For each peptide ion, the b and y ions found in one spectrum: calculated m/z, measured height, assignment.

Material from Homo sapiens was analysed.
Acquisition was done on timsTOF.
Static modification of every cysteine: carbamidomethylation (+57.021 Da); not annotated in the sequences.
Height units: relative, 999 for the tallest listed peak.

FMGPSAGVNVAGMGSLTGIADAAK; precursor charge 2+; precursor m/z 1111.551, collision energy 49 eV
404.214 999 y4
475.251 637 y5
520.222 926 b5
645.357 435 y7
746.404 419 y8
747.349 475 b8
859.488 516 y9
861.392 403 b9
960.461 314 b10
1003.542 483 y11
1031.498 443 b11
1088.519 926 b12
1134.582 500 y12
1191.604 500 y13
1219.560 427 b13
1262.641 620 y14
1361.709 628 y15
1475.752 500 y16

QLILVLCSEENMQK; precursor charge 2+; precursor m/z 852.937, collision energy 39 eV
242.150 289 b2
355.234 348 b3
406.212 676 y3
468.318 367 b4
567.386 999 b5
649.297 362 y5
680.471 142 b6
778.340 680 y6
840.501 274 b7
865.372 245 y7
927.533 348 b8
1025.403 622 y8
1138.487 401 y9
1185.618 431 b10
1237.555 220 y10
1350.639 215 y11

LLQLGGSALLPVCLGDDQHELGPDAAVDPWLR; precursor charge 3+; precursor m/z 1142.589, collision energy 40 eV
355.234 787 b3
468.318 457 b4
525.340 423 b5
571.335 550 y4
582.361 855 b6
669.393 390 b7
686.362 390 y5
740.430 711 b8
785.430 711 y6
788.399 652 y14++
852.429 677 y15++
853.514 728 b9
927.505 533 y8
966.598 635 b10
967.456 652 y17++
1132.524 863 y20++
1162.719 313 b12
1230.584 880 y22++
1287.126 686 y23++
1309.690 618 y12
1343.668 999 y24++
1370.702 305 b27++
1379.187 491 y25++
1422.703 423 y26++
1451.214 745 y27++
1479.724 626 y28++
1536.266 652 y29++